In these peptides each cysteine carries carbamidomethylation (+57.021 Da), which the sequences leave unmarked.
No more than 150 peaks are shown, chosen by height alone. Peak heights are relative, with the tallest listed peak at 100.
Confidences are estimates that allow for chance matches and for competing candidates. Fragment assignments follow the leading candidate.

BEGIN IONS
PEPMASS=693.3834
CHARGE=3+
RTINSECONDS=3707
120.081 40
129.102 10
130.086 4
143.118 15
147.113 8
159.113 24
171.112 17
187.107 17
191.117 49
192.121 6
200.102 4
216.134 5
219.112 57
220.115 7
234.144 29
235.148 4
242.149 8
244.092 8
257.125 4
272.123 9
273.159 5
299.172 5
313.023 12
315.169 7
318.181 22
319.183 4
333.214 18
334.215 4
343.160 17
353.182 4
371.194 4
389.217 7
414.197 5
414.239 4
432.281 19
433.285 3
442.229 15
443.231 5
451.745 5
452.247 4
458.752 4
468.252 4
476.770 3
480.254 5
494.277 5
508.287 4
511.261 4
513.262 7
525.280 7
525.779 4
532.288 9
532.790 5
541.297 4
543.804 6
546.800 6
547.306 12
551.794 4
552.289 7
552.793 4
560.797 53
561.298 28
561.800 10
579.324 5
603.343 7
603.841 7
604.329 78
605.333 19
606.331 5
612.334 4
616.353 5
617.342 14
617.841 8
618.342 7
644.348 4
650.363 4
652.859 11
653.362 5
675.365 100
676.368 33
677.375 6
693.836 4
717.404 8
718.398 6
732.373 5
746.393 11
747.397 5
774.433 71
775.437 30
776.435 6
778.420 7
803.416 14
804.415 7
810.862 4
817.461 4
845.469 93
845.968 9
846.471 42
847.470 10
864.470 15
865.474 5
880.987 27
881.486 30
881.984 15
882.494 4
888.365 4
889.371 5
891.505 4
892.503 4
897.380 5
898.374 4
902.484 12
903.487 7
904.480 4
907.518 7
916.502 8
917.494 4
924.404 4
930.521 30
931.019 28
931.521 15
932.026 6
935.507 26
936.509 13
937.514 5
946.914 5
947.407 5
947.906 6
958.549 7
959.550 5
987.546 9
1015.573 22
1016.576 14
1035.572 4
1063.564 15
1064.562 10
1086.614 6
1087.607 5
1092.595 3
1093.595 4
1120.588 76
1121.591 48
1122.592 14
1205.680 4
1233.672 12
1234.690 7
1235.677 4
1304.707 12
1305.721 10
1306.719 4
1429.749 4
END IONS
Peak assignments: [(120.081, "imm(F)"), (129.102, "y1-H2O"), (130.086, "y1-NH3"), (143.118, "int(VA-CO)"), (147.113, "y1"), (159.113, "int(VS-CO)"), (171.112, "int(VA)"), (187.107, "int(VS)"), (191.117, "a2"), (192.121, "a2 iso1"), (200.102, "int(AQ)"), (216.134, "y2-H2O"), (219.112, "b2"), (220.115, "b2 iso1"), (234.144, "y2"), (235.148, "y2 iso1"), (242.149, "int(VAA)"), (244.092, "int(AGD)"), (257.125, "int(AQG)"), (272.123, "int(GDV)"), (299.172, "int(QGL)"), (318.181, "b3"), (319.183, "b3 iso1"), (333.214, "y3"), (334.215, "y3 iso1"), (343.160, "int(VAGD)"), (371.194, "int(GDVV)"), (389.217, "b4"), (432.281, "y4"), (433.285, "y4 iso1"), (468.252, "b9++"), (508.287, "y11++"), (532.288, "b10++"), (532.790, "b10++ iso1"), (547.306, "y5"), (551.794, "b11-H2O++"), (552.289, "b11-NH3++"), (552.793, "b11-NH3++ iso1"), (560.797, "b11++"), (561.298, "b11++ iso1"), (561.800, "b11++ iso2"), (604.329, "y6"), (605.333, "y6 iso1"), (606.331, "y6 iso2"), (616.353, "b6"), (617.342, "b12++"), (617.841, "b12++ iso1"), (618.342, "b12++ iso2"), (644.348, "b13-NH3++"), (652.859, "b13++"), (653.362, "b13++ iso1"), (675.365, "y7"), (676.368, "y7 iso1"), (677.375, "y7 iso2"), (717.404, "b7"), (774.433, "y8"), (775.437, "y8 iso1"), (776.435, "y8 iso2"), (845.469, "y9"), (846.471, "y9 iso1"), (847.470, "y9 iso2"), (864.470, "b8"), (865.474, "b8 iso1"), (880.987, "y18++"), (881.486, "y18++ iso1"), (881.984, "y18++ iso2"), (907.518, "a9"), (917.494, "b9-H2O"), (930.521, "y19++"), (931.019, "y19++ iso1"), (931.521, "y19++ iso2"), (932.026, "y19++ iso3"), (935.507, "b9"), (936.509, "b9 iso1"), (937.514, "b9 iso2"), (958.549, "y10"), (959.550, "y10 iso1"), (1015.573, "y11"), (1016.576, "y11 iso1"), (1035.572, "a10"), (1063.564, "b10"), (1064.562, "b10 iso1"), (1092.595, "a11"), (1093.595, "a11 iso1"), (1120.588, "b11"), (1121.591, "b11 iso1"), (1122.592, "b11 iso2"), (1205.680, "a12"), (1233.672, "b12"), (1304.707, "b13")]
Likeliest peptide: AFVAARTFAQGLAVAGDVVSK - high
Calculated monoisotopic mass: 2077.1320 Da | Error: -1.8 ppm | Share of listed intensity explained: 82% | Backbone bonds with an ion: 18 of 20 | Source protein: Glypican-4 (GPC4, O75487) | Location: 214-234

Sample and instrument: This one is from Homo sapiens. The proteins were cleaved with trypsin. Fragmentation mode: HCD.